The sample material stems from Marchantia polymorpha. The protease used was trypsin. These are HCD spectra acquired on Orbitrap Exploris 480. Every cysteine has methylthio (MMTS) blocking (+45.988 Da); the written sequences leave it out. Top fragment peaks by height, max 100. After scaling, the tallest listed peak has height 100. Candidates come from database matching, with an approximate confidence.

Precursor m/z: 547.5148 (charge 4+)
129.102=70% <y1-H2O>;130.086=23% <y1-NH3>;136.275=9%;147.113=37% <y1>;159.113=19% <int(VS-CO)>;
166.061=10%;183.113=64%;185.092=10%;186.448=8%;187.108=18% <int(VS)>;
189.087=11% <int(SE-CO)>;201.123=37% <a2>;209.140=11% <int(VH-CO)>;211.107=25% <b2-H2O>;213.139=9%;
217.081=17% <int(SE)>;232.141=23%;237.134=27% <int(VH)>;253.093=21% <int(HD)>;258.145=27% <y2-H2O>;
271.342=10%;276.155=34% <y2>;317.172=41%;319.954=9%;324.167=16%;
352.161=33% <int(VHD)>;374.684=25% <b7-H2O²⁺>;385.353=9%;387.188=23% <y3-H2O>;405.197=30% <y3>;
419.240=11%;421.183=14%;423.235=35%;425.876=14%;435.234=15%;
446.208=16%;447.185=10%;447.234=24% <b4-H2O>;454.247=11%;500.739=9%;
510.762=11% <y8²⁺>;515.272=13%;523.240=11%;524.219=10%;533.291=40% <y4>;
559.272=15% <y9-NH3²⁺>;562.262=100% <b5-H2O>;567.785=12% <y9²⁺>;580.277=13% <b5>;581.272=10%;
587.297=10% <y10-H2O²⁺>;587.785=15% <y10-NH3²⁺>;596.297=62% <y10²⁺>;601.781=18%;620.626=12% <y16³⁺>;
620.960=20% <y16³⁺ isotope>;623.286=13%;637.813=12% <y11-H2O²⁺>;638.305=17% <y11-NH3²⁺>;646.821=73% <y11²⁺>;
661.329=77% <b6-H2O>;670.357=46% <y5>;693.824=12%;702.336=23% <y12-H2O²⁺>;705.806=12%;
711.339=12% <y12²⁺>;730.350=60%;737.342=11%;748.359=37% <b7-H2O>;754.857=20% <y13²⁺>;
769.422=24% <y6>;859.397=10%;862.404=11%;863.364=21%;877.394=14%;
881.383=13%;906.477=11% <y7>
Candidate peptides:
1. EVVHDVSETGNNHVHKEEK (secure)
Modified residues: none
Formula: C91H143N29O34
Monoisotopic mass: 2186.0352 Da
Error: -2.3 ppm
Matched intensity: 67%
Cleavages seen: 15 of 18
Species: Marchantia polymorpha
Precursor neutral mass: 2186.030 Da
Residues whose order the peaks leave open: E1-V3, H4-D5